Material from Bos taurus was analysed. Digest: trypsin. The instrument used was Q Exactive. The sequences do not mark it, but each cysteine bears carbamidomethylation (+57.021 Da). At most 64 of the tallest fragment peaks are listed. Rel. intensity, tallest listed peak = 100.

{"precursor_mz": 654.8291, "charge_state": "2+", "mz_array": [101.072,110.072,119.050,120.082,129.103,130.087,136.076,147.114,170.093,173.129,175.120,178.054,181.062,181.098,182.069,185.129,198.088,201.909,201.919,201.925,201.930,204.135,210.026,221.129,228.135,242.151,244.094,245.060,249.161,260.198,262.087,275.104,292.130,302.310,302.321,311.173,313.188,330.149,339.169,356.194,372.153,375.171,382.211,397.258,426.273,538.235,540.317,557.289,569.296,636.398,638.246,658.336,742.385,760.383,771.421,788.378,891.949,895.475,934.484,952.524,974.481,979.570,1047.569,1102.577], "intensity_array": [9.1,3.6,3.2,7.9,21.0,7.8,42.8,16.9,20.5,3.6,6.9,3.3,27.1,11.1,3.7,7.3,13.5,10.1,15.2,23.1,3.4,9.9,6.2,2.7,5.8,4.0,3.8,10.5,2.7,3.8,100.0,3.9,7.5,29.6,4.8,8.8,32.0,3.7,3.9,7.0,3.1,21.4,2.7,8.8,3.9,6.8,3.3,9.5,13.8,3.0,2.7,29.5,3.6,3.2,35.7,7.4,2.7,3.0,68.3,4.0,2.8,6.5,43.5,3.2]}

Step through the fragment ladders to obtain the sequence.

The precursor has m/z 654.8291 and charge 2+, which gives a neutral mass of 1307.644 Da.

y ladder, read from the C-terminal end, beginning with water plus a proton (19.018):
y1 147.114: +128.096 = K
y2 260.198: +113.084 = L/I
y3 397.258: +137.060 = H
y4 557.289: +160.031 = C(+57.02)
y5 658.336: +101.047 = T
y6 771.421: +113.085 = L/I
y7 934.484: +163.063 = Y
y8 1047.569: +113.085 = L/I
End of the y ladder to MH+: 261.08 = possibly C(+57.02) + T, or M(+15.99) + N (order not shown)

From a start of one proton (1.007), the b ions read from the N-terminal end:
b2 262.087: +261.080 = possibly C(+57.02) + T, or M(+15.99) + N (order not shown)
b3 375.171: +113.084 = L/I
b4 538.235: +163.064 = Y

These steps get as far as <261.080>LYLTCHLK, leaving the gaps open. Read L as L or I.

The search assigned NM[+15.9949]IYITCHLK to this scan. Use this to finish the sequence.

Gap 261.080 -> NM[+15.9949] (261.078)
Whole peptide: calculated 1307.637 Da, measured 1307.644.

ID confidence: near certain, 99%
Assigned peaks:
- 262.09: b2
- 934.48: y7
- 1047.57: y8
- 136.08: immonium Y
- 771.42: y6
- 658.34: y5
- 375.17: b3
- 129.10: y1-H2O
- 147.11: y1
- 198.09: b2-CH4SO
- 245.06: b2-NH3
- 557.29: y4
- 397.26: y3
- 311.17: b3-CH4SO
- 130.09: y1-NH3
- 538.24: b4
- 260.20: y2
- 110.07: immonium H